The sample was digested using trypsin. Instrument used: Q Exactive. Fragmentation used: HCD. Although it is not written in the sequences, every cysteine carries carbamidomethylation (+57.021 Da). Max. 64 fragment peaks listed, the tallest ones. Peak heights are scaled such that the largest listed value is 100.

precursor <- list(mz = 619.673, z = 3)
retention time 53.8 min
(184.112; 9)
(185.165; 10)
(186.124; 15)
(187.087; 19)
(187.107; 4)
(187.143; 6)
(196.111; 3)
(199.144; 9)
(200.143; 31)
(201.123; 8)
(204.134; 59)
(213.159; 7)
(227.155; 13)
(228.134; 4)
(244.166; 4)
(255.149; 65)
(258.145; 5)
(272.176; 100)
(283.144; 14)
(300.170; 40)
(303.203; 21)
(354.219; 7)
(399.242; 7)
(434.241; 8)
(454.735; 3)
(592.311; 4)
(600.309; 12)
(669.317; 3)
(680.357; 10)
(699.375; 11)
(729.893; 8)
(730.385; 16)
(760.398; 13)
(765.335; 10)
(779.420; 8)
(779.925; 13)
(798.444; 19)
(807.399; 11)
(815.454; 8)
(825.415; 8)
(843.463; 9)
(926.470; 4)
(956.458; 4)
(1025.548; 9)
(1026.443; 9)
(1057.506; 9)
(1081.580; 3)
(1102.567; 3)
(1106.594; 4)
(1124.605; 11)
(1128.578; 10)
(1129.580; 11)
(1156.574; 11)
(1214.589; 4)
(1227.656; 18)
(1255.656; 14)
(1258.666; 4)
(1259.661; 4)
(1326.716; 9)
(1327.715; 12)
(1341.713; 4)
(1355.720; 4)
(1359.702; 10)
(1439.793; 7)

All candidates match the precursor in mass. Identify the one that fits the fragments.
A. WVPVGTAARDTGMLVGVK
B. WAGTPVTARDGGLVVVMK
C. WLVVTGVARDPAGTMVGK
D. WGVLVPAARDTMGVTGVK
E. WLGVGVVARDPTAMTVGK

It is C, WLVVTGVARDPAGTMVGK. The b and y ion matches total 1 for A, 0 for B, 13 for C, 1 for D and 4 for E.

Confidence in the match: 99%
Peak assignments: a2 = 272.176, y2 = 204.134, b2 = 300.170, y3 = 303.203, y2-H2O = 186.124, y16++ isotope = 779.925, y8 = 760.398, y14++ = 680.357, y14 = 1359.702, y4 = 434.241, y15++ = 729.893, y16++ = 779.420, b3 = 399.242, internal VTG = 258.145, y6 = 592.311, y2-NH3 = 187.107, internal GVA = 228.134, y13 isotope = 1259.661, y13 = 1258.666, y11 = 1102.567